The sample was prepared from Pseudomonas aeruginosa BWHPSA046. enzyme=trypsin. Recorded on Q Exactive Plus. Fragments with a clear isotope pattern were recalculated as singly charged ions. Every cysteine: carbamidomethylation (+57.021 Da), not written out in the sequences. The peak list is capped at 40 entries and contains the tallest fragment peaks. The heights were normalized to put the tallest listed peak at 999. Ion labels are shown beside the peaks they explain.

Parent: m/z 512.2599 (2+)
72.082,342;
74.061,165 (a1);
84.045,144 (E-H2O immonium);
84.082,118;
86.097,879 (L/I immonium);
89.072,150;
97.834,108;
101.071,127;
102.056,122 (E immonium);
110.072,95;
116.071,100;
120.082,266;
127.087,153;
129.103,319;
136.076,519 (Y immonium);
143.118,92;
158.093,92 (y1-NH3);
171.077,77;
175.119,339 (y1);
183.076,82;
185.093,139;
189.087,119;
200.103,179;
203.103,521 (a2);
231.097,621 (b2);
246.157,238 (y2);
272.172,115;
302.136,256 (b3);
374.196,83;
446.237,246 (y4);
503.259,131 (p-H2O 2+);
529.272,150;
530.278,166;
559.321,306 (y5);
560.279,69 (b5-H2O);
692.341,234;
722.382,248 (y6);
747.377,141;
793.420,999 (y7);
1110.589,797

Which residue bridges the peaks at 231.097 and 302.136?
Difference 71.039, in line with alanine (A) (residue mass 71.037).

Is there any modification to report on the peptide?
None.

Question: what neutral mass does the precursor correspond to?
Result 1022.505 Da; calc: (m/z − 1.00728) × 2.

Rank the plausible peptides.
TEAYLAEAR (99%)

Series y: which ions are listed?
y1, y2, y4, y5, y6 and y7.

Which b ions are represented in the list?
b2 and b3.

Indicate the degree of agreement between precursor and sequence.
The m/z calculates to 512.2589, so the error is +1.9 ppm.

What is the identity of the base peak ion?
You are looking at y7 at m/z 793.420, which corresponds to the last 7 residues (AYLAEAR), charge 1+.